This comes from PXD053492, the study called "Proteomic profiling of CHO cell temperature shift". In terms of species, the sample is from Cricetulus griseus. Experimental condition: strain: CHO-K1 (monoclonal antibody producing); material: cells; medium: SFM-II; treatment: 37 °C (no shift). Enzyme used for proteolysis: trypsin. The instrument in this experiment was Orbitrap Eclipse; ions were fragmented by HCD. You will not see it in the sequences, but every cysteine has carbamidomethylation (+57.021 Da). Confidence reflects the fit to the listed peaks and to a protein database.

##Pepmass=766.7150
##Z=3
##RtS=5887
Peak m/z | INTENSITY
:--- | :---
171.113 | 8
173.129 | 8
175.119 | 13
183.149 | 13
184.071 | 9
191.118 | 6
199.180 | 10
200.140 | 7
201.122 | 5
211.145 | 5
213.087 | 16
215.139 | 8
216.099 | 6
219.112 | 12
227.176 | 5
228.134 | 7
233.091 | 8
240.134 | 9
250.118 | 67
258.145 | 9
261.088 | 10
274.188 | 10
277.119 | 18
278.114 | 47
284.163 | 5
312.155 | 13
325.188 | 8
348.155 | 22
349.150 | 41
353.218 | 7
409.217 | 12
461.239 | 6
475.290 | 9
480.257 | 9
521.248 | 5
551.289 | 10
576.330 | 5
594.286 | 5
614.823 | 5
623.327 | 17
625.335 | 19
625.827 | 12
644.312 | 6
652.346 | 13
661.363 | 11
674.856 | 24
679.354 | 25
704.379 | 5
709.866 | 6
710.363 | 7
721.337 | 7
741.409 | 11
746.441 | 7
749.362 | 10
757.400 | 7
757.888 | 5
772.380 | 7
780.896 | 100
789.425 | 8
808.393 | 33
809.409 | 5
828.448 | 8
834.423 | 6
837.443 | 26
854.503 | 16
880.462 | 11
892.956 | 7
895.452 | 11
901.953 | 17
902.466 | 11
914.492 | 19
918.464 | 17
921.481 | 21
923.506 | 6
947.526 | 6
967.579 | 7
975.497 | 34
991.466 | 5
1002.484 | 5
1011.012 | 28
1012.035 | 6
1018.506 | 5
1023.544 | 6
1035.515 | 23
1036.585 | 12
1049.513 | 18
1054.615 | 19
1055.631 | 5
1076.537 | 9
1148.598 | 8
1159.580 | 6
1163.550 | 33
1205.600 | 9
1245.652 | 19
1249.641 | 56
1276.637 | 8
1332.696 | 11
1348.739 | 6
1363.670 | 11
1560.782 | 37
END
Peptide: NYAFEIPDVPEKSEYLEVR
Confidence: 0.99
Theoretical neutral mass: 2297.1216 Da
Precursor mass error: +0.7 ppm
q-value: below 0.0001
Measured neutral mass: 2297.123 Da
Residues whose order the peaks leave open: N1-Y2, P7-D8, P10-E11, S13-E17
Peaks accounted for: 175.119 y1; 183.149 int IP-CO; 191.118 int AF-CO; 211.145 int IP; 213.087 int PD; 219.112 int AF; 240.134 int EK-H2O; 250.118 a2; 258.145 int EK; 261.088 b2-NH3; 274.188 y2; 277.119 int FE; 278.114 b2; 312.155 int PDV; 348.155 int AFE; 349.150 b3; 461.239 int AFEI; 625.335 y10^2+; 661.363 y5-H2O; 674.856 y11^2+; 772.380 y13-NH3^2+; 780.896 y13^2+; 828.448 y14-H2O^2+; 837.443 y14^2+; 892.956 y15-H2O^2+; 895.452 y7; 901.953 y15^2+; 975.497 y16^2+; 1011.012 y17^2+; 1023.544 y8; 1249.641 y10; 1560.782 y13
Likely also present: IIAKGEELLSPLNLEQAAYAR/3 at m/z 767.09, with 227.176 b2; 409.217 y3; 480.257 y4; 551.289 y5; 679.354 y6; 741.409 b7; 808.393 y7; 854.503 b8; 921.481 y8; 967.579 b9; 1035.515 y9; 1054.615 b10; 1148.598 y10; 1245.652 y11; 1332.696 y12